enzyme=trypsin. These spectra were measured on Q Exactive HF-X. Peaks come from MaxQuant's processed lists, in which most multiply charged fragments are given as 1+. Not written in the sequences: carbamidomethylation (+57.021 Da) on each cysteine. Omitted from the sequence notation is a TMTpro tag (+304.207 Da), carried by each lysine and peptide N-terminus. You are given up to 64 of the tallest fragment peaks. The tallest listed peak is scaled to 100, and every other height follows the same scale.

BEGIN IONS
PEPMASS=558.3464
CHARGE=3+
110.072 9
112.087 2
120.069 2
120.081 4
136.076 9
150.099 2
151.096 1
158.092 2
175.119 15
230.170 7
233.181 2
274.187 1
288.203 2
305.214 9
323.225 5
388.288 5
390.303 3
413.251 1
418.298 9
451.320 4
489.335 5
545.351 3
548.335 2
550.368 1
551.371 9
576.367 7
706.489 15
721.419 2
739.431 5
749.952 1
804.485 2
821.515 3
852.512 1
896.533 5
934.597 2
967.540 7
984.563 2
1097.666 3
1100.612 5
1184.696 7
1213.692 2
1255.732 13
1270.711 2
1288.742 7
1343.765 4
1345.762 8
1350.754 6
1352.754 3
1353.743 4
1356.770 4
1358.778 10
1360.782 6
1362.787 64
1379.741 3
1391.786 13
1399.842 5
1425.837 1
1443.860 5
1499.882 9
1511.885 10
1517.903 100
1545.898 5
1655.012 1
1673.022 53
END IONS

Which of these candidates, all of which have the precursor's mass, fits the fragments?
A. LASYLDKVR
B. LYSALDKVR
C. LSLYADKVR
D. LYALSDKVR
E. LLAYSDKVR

Result: A, LASYLDKVR.

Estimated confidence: very high, 99%
Peak identities: 1673.02 [parent], 706.49 [y3], 175.12 [y1], 1255.73 [y8], 418.30 [b1], 136.08 [immonium Y], 305.21 [intact tag], 967.54 [b6], 1184.70 [y7], 576.37 [b3], 489.34 [b2], 1399.84 [b7], 739.43 [b4], 390.30 [a1], 1097.67 [y6], 821.52 [y4], 934.60 [y5], 158.09 [y1-NH3], 721.42 [b4-H2O], 112.09 [immonium R-NH3], 804.49 [y4-NH3], 274.19 [y2], 852.51 [b5], 749.95 [b8^2+]